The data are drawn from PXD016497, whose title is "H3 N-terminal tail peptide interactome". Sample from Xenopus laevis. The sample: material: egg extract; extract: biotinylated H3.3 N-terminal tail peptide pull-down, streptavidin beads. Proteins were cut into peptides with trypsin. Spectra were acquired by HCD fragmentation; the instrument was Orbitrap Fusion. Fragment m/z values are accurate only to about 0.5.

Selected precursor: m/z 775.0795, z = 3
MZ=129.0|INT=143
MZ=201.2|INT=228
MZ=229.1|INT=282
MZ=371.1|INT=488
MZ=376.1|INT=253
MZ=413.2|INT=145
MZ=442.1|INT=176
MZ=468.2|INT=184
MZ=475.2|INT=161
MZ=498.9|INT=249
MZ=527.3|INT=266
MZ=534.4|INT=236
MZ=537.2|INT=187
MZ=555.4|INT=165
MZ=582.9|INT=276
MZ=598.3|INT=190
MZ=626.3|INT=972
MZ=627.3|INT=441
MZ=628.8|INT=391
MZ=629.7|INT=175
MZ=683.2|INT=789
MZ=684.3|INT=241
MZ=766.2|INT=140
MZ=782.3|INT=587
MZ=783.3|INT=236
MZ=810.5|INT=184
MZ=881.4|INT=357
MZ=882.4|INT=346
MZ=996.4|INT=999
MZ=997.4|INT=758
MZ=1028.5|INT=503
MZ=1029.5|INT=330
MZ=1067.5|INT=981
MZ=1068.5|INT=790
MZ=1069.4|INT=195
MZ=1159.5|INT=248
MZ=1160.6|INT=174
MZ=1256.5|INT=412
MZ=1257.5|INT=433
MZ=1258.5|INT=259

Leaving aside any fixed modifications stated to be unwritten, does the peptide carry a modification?
No.

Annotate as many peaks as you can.
129.0 [a1 or y1-H2O] | 413.2 [y3] | 468.2 [b4] | 498.9 [b10(2+)] | 527.3 [y4 or a5] | 534.4 [b11(2+)] | 537.2 [b5-H2O] | 555.4 [b5] | 582.9 [b12(2+)] | 598.3 [a6] | 626.3 [b6 or y5] | 628.8 [y11(2+)] | 683.2 [y6] | 684.3 [y6 13C] | 782.3 [y7] | 783.3 [y7 13C] | 810.5 [b8] | 881.4 [y8 or b9] | 996.4 [b10] | 997.4 [b10 13C] | 1028.5 [y9] | 1029.5 [y9 13C] | 1067.5 [b11] | 1068.5 [b11 13C] | 1159.5 [y10] | 1160.6 [y10 13C] | 1256.5 [y11]

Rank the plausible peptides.
1. RVVISAPSADAPMFVVGVNHEK | 99%

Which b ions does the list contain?
b4, b5, b8, b10, b11 and b12.